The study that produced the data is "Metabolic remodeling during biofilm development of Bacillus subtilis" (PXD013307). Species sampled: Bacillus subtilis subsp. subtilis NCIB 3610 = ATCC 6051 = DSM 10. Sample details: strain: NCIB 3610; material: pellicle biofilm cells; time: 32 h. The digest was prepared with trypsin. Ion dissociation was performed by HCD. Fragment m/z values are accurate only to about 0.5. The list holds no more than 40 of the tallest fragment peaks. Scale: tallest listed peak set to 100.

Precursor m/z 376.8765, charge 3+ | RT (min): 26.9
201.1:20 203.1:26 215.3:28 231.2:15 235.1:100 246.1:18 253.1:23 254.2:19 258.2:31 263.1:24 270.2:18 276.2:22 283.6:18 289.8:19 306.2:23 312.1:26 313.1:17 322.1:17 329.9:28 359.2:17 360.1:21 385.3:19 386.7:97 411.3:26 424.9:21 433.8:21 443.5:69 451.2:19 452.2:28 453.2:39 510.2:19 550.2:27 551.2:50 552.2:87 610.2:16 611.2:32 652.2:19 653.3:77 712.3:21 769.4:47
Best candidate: YVPGTSLVHR [high, 99%]
Elemental formula: C51H81N15O14
Calculated mass: 1127.6087 Da
Precursor mass error: -0.9 ppm
Share of listed intensity explained: 29%
Bonds covered: 6 of 9
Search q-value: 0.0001
Species: Bacillus subtilis
What each peak is: 235.1: a2 | 769.4: y7 | 611.2: y5 | 312.1: y2 | 411.3: y3 | 263.1: b2 | 306.2: y5 2+ | 433.8: y8 2+ | 712.3: y6 | 360.1: b3 | 385.3: y7 2+